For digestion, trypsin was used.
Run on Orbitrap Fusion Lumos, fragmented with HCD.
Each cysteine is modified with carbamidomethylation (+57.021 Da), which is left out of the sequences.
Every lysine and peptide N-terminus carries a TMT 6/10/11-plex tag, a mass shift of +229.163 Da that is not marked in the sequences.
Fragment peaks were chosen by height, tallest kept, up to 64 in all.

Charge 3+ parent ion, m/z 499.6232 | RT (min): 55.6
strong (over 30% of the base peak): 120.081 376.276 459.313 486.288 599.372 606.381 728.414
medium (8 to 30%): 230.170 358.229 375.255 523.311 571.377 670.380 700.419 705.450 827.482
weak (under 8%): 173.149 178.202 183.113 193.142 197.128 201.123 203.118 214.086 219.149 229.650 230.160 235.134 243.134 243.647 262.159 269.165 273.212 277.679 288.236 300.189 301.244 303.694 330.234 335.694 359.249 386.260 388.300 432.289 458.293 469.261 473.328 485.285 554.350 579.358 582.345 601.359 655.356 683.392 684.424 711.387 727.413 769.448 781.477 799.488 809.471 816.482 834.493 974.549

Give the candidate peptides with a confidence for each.
QQLEVFM(ox)K [very strong, 99%]

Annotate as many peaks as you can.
[(728.414, "b4+"), (486.288, "b2+"), (606.381, "y3-CH4SO+"), (459.313, "y2-CH4SO+"), (599.372, "b3+"), (376.276, "y1+"), (120.081, "Imm-F"), (358.229, "b1+"), (523.311, "y2+"), (230.170, "tag ion"), (700.419, "a4+"), (827.482, "b5+"), (670.380, "y3+"), (705.450, "y4-CH4SO+"), (571.377, "a3+"), (458.293, "a2+"), (303.694, "y3-CH4SO++"), (230.160, "y2-CH4SO++"), (799.488, "a5+"), (330.234, "a1+"), (335.694, "y3++"), (769.448, "y4+"), (834.493, "y5-CH4SO+"), (711.387, "b4-NH3+"), (582.345, "b3-NH3+"), (469.261, "b2-NH3+"), (262.159, "y2++"), (243.134, "int. LE"), (809.471, "b5-H2O+"), (974.549, "b6+"), (359.249, "y1-NH3+")]

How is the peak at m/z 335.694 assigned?
m/z 335.694 is y3++: the last 3 residues (FMK), charge 2+.

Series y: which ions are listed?
y1, y2, y3 and y4.